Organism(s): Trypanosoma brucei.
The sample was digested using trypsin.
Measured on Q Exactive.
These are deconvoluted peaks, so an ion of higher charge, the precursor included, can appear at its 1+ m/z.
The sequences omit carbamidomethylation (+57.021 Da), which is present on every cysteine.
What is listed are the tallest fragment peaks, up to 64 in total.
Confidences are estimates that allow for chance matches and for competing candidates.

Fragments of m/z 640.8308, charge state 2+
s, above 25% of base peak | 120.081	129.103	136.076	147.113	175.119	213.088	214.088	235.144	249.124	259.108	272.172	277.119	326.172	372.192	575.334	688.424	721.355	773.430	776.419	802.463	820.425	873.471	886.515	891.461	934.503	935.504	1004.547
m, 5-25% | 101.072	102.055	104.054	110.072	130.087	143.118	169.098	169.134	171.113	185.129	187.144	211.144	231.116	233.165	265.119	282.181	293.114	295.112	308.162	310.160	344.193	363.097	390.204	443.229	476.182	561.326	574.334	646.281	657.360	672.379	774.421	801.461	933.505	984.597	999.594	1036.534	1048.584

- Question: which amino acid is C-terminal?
  Lysine, i.e. K.

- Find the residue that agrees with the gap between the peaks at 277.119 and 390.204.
  Peak-to-peak difference 113.085; matches leucine or isoleucine (L/I), residue mass 113.084.

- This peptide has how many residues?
  Length: 11 residues.

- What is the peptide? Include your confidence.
  EFIAVCSDLVK - very strong, 99%

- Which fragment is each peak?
  102.055 (a1); 120.081 (imm(F)); 129.103 (y1-H2O); 130.087 (y1-NH3); 147.113 (y1); 249.124 (a2); 259.108 (b2-H2O); 277.119 (b2); 363.097 (internal CSD); 372.192 (b3-H2O); 390.204 (b3); 443.229 (b4-H2O); 476.182 (internal CSDL); 561.326 (y5); 721.355 (y6); 820.425 (y7); 891.461 (y8); 1004.547 (y9)

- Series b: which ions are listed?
  b2 and b3.